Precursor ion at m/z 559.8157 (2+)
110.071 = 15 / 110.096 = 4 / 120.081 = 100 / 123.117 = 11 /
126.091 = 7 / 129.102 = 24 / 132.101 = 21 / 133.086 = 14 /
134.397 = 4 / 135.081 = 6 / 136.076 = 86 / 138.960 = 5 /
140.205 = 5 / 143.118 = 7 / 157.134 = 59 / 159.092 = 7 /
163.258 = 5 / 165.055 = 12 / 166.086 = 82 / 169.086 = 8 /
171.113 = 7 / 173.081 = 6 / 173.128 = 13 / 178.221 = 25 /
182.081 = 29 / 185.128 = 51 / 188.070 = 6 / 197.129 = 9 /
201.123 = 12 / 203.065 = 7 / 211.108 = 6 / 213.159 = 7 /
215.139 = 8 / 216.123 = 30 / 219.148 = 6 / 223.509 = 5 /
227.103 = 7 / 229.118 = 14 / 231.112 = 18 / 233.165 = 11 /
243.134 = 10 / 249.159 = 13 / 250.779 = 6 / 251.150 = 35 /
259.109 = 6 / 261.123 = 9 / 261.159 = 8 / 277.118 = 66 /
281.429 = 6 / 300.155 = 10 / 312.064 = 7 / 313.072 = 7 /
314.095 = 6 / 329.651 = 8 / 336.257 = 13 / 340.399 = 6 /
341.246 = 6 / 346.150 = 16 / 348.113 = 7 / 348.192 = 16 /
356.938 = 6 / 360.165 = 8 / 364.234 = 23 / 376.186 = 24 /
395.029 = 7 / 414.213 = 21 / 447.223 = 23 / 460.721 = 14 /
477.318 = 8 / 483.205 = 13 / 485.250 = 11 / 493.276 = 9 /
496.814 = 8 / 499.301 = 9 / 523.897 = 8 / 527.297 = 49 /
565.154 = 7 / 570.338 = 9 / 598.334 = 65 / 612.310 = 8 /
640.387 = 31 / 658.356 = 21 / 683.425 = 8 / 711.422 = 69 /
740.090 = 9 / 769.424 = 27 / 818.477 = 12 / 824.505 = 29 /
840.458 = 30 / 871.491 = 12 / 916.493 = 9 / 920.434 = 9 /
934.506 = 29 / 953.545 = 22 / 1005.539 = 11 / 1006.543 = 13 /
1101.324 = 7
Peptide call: LAYIHLIEF (99%)
Elemental formula: C56H83N11O13
Calculated monoisotopic mass: 1117.6172 Da
Share of listed intensity explained: 55%
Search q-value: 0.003
Source protein: Zinc finger C3H1 domain-containing protein (ZFC3H1, O60293)
Position in protein: 1527-1535
Taxon: Homo sapiens
Neutral mass: 1117.617 Da
Fragment ions: {"166.086": "y1+", "658.356": "y5+", "934.506": "y7+", "1005.539": "y8+", "185.128": "b2+", "348.192": "b3+", "598.334": "b5+", "711.422": "b6+", "824.505": "b7+", "953.545": "b8+", "277.118": "y2-H2O+", "916.493": "y7-H2O+", "157.134": "a2+", "570.338": "a5+", "683.425": "a6+", "215.139": "int(IE-CO)", "243.134": "int(IE)", "251.150": "int(IH)", "364.234": "int(IHL)", "414.213": "int(YIH)", "477.318": "int(IHLI)", "485.250": "int(AYIH)", "493.276": "int(HLIE)", "527.297": "int(YIHL)", "110.071": "H immonium", "120.081": "F immonium", "136.076": "Y immonium", "1006.543": "y8+ 13C"}

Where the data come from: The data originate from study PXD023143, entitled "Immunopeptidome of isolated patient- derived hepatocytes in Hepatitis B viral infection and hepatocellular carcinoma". The sample is from Homo sapiens. Conditions of this sample: extract: HLA-I bound peptides (immunoprecipitation). Protease digestion: not performed. The fragmentation method was HCD, and the measurements were made on Orbitrap Fusion Lumos.